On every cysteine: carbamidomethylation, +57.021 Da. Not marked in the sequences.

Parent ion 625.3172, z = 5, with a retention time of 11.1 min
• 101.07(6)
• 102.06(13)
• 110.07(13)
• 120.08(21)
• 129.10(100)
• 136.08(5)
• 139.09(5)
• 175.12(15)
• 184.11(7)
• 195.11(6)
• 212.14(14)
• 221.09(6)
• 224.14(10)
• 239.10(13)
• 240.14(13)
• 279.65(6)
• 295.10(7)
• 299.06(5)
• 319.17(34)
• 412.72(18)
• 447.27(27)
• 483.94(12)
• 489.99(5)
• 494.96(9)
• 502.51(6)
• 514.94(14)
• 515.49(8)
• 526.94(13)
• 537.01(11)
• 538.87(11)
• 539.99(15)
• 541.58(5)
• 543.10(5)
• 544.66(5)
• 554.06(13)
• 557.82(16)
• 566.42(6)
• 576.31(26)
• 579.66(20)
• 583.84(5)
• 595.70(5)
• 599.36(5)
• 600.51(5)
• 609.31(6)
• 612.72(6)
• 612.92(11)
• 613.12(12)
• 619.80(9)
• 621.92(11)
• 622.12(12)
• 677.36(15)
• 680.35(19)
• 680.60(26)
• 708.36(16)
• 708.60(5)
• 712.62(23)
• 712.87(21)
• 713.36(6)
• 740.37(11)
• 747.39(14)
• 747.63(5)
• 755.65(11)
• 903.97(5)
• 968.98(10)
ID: ERMSVGSRGSLRVEERPEKDFTEKGSR
Reliability: 0.90
Alternatives: none
Molecular formula: C128H216N44O45S; Precursor mass error: -6.1 ppm; Matched intensity: 28%; Protein match: Leucine-rich repeat flightless-interacting protein 1 (LRRFIP1, Q32MZ4); Location: 72-98; Protein's organism: Homo sapiens
Annotated peaks: 102.06 a1, 120.08 imm(F), 175.12 y1, 224.14 y4^2, 279.65 y5-H2O^2, 319.17 y3, 412.72 y7^2, 447.27 y4, 526.94 y13^3, 576.31 y5, 621.92 prec-NH3^5, 622.12 prec-NH3^5 13C, 677.36 y6, 903.97 y15^2

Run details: Sampled organism(s): Homo sapiens. The study maps proteome changes in primary human peripheral blood mononuclear cells upon inflammatory stimulation and subsequent dexamethasone treatment. This dataset holds the cytoplasmic protein fraction of untreated control cells from three donors, each analysed as four subsamples with two runs each. Sample conditions: material: peripheral blood mononuclear cells; treatment: untreated control; extract: cytoplasmic proteins; method: LC-MS/MS, Q Exactive. The technique used to fragment the peptides was HCD.